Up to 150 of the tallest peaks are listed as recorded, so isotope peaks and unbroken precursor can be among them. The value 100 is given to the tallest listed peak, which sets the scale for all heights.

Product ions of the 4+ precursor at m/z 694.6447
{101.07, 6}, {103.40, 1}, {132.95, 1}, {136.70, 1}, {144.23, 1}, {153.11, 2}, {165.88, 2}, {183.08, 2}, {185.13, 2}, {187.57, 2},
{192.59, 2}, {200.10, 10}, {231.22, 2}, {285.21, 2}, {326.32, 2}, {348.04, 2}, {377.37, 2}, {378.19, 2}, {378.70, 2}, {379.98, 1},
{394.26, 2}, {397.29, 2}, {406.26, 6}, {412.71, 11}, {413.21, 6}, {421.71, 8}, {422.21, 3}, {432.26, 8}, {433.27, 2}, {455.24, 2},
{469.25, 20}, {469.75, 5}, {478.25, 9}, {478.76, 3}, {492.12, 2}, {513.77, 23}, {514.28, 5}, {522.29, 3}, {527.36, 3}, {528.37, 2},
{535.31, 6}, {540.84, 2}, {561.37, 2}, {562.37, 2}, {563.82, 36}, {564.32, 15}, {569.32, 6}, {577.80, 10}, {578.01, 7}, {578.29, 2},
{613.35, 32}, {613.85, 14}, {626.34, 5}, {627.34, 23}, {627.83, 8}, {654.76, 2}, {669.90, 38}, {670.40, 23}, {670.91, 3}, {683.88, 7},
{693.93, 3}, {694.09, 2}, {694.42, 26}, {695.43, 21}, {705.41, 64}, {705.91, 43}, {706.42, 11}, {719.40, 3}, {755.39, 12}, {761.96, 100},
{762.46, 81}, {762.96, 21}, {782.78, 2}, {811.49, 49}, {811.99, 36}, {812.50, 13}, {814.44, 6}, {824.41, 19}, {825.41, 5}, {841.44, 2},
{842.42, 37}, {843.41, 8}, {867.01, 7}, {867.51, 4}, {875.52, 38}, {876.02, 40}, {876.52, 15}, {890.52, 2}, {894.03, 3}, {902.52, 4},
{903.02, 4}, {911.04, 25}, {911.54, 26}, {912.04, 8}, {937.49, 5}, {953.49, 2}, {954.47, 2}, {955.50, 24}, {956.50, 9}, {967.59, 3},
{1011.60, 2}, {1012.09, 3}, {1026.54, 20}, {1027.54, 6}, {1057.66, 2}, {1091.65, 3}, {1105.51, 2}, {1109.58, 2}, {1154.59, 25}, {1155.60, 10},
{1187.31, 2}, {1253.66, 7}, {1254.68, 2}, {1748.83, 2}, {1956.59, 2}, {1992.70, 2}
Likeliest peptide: (+304.21)-TYGESLAQVLALVGVRPVADSLGR
Match confidence: firm, 99%
Close rivals: -
Molecular formula: C116[13C]7H207N34[15N]O37; Matched intensity: 77%; Bond coverage: 16 of 23; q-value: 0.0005; Protein: magnesium chelatase (CHLH, B5Y3F4); Position in protein: 1005-1028; Species: Phaeodactylum tricornutum
Assignments: y4 432.26 | y8 814.44 | y10²⁺ 535.31 | y11²⁺ 563.82 | y12²⁺ 613.35 | y13²⁺ 669.90 | y14²⁺ 705.41 | y15²⁺ 761.96 | y16²⁺ 811.49 | y17²⁺ 875.52 | y18²⁺ 911.04 | b1 406.26 | b2 569.32 | b3 626.34 | b4 755.39 | b5 842.42 | b6 955.50 | b7 1026.54 | b8 1154.59 | b9 1253.66 | y17-NH3²⁺ 867.01 | y18-NH3²⁺ 902.52 | b5-H2O 824.41 | b6-H2O 937.49 | int. LA 185.13 | int. AQ 200.10 | imm. Q 101.07 | y11²⁺ 13C 564.32 | y12²⁺ 13C 613.85 | y13²⁺ 13C 670.40 | y14²⁺ 13C 705.91 | y14²⁺ 13C2 706.42 | y15²⁺ 13C 762.46 | y15²⁺ 13C2 762.96 | y16²⁺ 13C 811.99 | y16²⁺ 13C2 812.50 | b5-H2O 13C 825.41 | b5 13C 843.41 | y17-NH3²⁺ 13C 867.51 | y17²⁺ 13C 876.02 | y17²⁺ 13C2 876.52 | y18-NH3²⁺ 13C 903.02 | y18²⁺ 13C 911.54 | y18²⁺ 13C2 912.04 | b6 13C 956.50 | b7 13C 1027.54 | b8 13C 1155.60

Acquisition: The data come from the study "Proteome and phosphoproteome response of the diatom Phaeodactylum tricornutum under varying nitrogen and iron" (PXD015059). The sample comes from Phaeodactylum tricornutum. Sample conditions: material: cells. Digestion of the proteins employed trypsin. Note that the instrument was LTQ Orbitrap Velos.